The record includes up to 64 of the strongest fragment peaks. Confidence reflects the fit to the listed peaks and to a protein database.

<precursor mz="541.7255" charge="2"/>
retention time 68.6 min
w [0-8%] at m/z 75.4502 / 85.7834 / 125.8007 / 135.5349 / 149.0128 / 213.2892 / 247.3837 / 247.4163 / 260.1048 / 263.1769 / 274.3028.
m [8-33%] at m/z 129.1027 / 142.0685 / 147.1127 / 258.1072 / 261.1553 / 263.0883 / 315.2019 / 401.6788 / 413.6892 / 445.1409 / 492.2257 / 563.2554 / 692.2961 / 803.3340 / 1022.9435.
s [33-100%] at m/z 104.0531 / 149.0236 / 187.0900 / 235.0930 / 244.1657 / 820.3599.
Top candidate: MMQEAC[Carbamidomethyl]ANK (99%)
PTMs: carbamidomethylation on C6
Formula: C41H71N13O15S3
Precursor error: +0.9 ppm
Precursor neutral mass: 1081.436 Da
Residues the ladder does not order: C6-A7
Fragment annotation: 104.05 [imm M], 129.10 [y1-H2O], 147.11 [y1], 235.09 [a2], 258.11 [int(QE)], 260.10 [int(MQ)], 261.16 [y2], 263.09 [b2], 401.68 [y7-H2O^2], 492.23 [y4], 563.26 [y5], 692.30 [y6], 803.33 [y7-NH3], 820.36 [y7]

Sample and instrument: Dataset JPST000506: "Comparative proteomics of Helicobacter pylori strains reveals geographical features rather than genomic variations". Proteolysis: trypsin.